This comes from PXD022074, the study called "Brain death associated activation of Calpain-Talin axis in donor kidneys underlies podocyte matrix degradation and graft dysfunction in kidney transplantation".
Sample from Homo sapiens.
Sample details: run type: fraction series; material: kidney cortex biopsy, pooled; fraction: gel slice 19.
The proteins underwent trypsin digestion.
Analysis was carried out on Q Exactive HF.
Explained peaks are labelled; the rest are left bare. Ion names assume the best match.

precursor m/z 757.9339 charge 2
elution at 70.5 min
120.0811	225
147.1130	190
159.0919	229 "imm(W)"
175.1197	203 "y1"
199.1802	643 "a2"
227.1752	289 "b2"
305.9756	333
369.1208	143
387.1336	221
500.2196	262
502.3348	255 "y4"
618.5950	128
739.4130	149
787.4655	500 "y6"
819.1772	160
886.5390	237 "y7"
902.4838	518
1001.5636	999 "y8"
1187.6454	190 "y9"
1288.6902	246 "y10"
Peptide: LLTWDVK[Acetyl]DTLLR - 90%
Modified residues: acetylation on K7
Chemical formula: C70H115N17O20
Monoisotopic mass: 1513.8504 Da
Error: +1.9 ppm
Backbone bonds with an ion: 7 of 11
Protein match: Haloacid dehalogenase-like hydrolase domain-containing protein 3 (HDHD3, Q9BSH5)
Precursor neutral mass: 1513.853 Da
Order taken from the database: K7-D8, T9-L11